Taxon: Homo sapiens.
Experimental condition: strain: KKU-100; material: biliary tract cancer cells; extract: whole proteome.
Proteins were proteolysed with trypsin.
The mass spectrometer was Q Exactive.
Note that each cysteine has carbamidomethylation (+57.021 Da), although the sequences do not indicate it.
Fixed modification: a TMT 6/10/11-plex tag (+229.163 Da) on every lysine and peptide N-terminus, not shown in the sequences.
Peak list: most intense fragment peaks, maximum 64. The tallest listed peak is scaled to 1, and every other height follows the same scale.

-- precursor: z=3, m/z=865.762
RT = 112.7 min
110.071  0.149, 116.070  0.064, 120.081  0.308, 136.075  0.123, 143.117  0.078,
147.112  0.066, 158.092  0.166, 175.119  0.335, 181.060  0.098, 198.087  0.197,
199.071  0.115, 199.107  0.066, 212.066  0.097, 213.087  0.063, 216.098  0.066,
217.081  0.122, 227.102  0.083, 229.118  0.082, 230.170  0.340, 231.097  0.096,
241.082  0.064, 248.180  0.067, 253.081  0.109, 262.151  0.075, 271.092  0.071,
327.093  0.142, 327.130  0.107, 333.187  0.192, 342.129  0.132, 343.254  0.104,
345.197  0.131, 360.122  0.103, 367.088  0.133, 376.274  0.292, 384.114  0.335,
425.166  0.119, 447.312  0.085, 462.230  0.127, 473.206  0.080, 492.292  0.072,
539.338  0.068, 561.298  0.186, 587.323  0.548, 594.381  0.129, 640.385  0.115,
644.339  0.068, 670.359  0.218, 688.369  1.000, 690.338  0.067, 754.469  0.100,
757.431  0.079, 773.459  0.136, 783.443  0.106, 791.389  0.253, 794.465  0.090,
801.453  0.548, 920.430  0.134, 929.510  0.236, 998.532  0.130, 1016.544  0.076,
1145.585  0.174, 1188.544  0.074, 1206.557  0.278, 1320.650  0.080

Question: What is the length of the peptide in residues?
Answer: 21 residues long.

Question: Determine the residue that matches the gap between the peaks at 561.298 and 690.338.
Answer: The distance between the peaks is 129.040, which fits the residue mass of glutamate (E), 129.043.

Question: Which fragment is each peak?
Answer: 158.092 (y1-NH3) | 175.119 (y1) | 198.087 (int. QS-H2O) | 199.071 (int. DT-H2O) | 213.087 (int. ET-H2O) | 216.098 (int. QS) | 217.081 (int. DT) | 229.118 (int. EV) | 230.170 (cleaved tag) | 231.097 (int. ET) | 262.151 (y2) | 333.187 (y3) | 343.254 (b1) | 462.230 (y4) | 561.298 (y5) | 587.323 (b3) | 670.359 (b4-H2O) | 688.369 (b4) | 690.338 (y6) | 773.459 (a5) | 783.443 (b5-H2O) | 791.389 (y7) | 801.453 (b5) | 920.430 (y8) | 929.510 (b6) | 998.532 (b7-H2O) | 1016.544 (b7) | 1145.585 (b8) | 1188.544 (y11-H2O) | 1206.557 (y11)

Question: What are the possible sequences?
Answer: IEDTIQSEMLGTQETEVEASR
Estimated confidence: 0.99

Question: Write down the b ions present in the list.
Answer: b1, b3, b4, b5, b6, b7 and b8.

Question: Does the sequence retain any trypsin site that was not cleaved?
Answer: Missed sites: 0.

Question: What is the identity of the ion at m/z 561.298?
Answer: m/z 561.298 is labelled y5, which refers to the last 5 residues (VEASR), charge 1+.